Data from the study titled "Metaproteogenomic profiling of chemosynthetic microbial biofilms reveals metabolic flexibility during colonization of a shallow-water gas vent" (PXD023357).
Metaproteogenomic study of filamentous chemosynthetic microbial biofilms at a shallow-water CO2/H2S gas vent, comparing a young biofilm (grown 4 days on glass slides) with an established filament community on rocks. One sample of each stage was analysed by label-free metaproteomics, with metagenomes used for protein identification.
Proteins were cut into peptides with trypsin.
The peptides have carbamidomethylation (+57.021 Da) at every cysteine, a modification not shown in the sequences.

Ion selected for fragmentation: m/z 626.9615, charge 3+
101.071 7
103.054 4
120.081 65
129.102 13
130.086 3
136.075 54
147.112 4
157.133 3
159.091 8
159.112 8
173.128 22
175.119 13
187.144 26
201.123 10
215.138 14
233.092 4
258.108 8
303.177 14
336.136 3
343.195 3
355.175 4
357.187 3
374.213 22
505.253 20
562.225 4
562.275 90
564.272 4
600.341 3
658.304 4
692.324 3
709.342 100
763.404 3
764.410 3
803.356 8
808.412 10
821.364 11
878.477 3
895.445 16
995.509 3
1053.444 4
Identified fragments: 175.119: y1+ +R | 303.177: y3+ +GA | 374.213: y4+ +A | 505.253: y5+ +M | 562.275: y6+ +G | 709.342: y7+ +F | 355.175: y7++ | 808.412: y8+ +V | 895.445: y9+ +S | 215.138: b2+ +TL | 343.195: b3+ +Q | 658.304: b6+ +EEG | 821.364: b7+ +Y | 357.187: y4-NH3+ | 803.356: b7-H2O+ | 1053.444: b9-H2O+ | 187.144: a2+ | 258.108: QE internal | 336.136: FGM internal | 101.071: imm. Q | 120.081: imm. F | 136.075: imm. Y
Shortlist:
  TLQEEGYYSVFGMAGAR [99%]
Theoretical neutral mass: 1877.8618 Da | Measured neutral mass: 1877.863 Da | Order not fixed by the main ion series: T1-L2, E4-G6, G15-A16